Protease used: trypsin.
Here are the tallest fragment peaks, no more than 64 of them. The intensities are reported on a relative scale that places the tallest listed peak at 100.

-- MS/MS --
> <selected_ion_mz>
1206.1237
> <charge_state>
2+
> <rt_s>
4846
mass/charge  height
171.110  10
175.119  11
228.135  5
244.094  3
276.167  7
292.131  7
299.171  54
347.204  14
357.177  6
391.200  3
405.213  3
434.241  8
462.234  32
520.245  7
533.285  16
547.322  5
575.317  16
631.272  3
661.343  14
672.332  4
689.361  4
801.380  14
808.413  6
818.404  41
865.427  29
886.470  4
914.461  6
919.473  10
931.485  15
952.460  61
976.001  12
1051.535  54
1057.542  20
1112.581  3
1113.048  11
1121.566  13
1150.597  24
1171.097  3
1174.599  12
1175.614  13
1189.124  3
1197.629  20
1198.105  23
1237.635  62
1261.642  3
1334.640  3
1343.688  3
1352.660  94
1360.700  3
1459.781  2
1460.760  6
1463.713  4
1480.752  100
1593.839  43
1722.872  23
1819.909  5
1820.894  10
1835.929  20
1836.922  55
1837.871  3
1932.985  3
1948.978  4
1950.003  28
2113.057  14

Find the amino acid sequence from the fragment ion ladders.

From precursor m/z 1206.1237 and charge 2+, the neutral mass comes to 2410.233 Da.

y series, reading in from the C-terminus, initial value water plus a proton (19.018):
y1 175.119: +156.101 = R
y2 276.167: +101.048 = T
y3 347.204: +71.037 = A
y4 533.285: +186.081 = W
y5 661.343: +128.058 = Q
y6 808.413: +147.070 = F
y7 865.427: +57.014 = G
y8 952.460: +87.033 = S
y9 1051.535: +99.075 = V
y10 1150.597: +99.062 = V
y11 1237.635: +87.038 = S
y12 1352.660: +115.025 = D
y13 1480.752: +128.092 = K
y14 1593.839: +113.087 = L/I
y15 1722.872: +129.033 = E
y16 1836.922: +114.050 = N
y17 1950.003: +113.081 = L/I
y18 2113.057: +163.054 = Y
Last y ion to MH+: 298.18 = a stretch of undetermined residues

The b series goes from the N-terminus, and its starting value is a proton (1.007):
b2 171.110: +170.103 = a gap that may be A + V, or G + L/I (this step gives no order)
b3 299.171: +128.061 = Q
b4 462.234: +163.063 = Y
b5 575.317: +113.083 = L/I
b6 689.361: +114.044 = N
b7 818.404: +129.043 = E
b8 931.485: +113.081 = L/I
b10 1174.599: +243.114 = a gap that may be D + K, or G + W, or R + S (this step gives no order)
b11 1261.642: +87.043 = S
b12 1360.700: +99.058 = V
b13 1459.781: +99.081 = V

From these steps alone: [gap 170.103]QYLNELKDSVVSGFQWATR. L = Leu or Ile.

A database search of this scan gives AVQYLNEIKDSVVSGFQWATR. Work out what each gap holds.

170.103 Da is AV, whose residues add up to 170.106.
Calculated mass 2410.228 Da; observed 2410.233 Da.

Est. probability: 99%
Peaks accounted for:
171.11  b2
175.12  y1
228.14  internal VQ
244.09  internal NE
276.17  y2
292.13  internal QY
299.17  b3
347.20  y3
357.18  internal LNE
391.20  internal VQY
405.21  internal QYL
434.24  a4
462.23  b4
533.29  y4
547.32  a5
575.32  b5
661.34  y5
672.33  b6-NH3
689.36  b6
801.38  b7-NH3
808.41  y6
818.40  b7
865.43  y7
914.46  b8-NH3
931.49  b8
952.46  y8
1051.54  y9
1150.60  y10
1174.60  b10
1237.64  y11
1261.64  b11
1334.64  y12-H2O
1343.69  b12-NH3
1352.66  y12
1360.70  b12
1459.78  b13
1463.71  y13-NH3
1480.75  y13
1593.84  y14
1722.87  y15
1819.91  y16-NH3
1836.92  y16
1932.99  y17-NH3
1950.00  y17
2113.06  y18